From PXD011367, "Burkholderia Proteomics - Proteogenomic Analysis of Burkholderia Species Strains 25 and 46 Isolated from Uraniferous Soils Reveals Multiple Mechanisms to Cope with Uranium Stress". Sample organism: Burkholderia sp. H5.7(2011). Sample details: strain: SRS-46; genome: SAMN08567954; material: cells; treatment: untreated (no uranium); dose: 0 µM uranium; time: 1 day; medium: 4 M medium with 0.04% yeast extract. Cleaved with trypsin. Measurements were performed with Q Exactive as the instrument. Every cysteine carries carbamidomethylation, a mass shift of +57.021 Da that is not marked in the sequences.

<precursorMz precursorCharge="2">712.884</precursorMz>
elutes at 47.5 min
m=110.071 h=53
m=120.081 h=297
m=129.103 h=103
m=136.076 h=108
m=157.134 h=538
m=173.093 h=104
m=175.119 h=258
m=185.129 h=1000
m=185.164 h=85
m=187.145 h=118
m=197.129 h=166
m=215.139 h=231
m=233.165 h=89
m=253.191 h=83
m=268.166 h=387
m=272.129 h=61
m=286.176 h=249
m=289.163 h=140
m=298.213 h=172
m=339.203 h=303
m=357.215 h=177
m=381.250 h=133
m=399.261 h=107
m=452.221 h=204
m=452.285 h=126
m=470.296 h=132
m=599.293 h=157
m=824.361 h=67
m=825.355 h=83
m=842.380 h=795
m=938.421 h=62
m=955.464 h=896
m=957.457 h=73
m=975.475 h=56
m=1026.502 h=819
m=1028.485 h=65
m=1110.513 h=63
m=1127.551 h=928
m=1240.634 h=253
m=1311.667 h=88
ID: LALTALENFYNR (prob. 99%)
Modifications: none
Share of listed intensity explained: 89%
Residues whose order the peaks leave open: E7-N8
Labelled peaks: {"imm F": 120.08, "imm Y": 136.08, "a2": 157.13, "int(TA)": 173.09, "y1": 175.12, "b2": 185.13, "int(LT-CO)": 187.15, "int(LT-H2O)": 197.13, "int(LT)": 215.14, "int(ALT-H2O)": 268.17, "int(ALT)": 286.18, "y2": 289.16, "b3": 298.21, "int(ALTA)": 357.22, "b4-H2O": 381.25, "b4": 399.26, "y3": 452.22, "b5-H2O": 452.29, "b5": 470.30, "y4": 599.29, "y6-NH3": 825.36, "y6": 842.38, "y7": 955.46, "y8": 1026.50, "y9-NH3": 1110.51, "y9": 1127.55, "y10": 1240.63, "y11": 1311.67}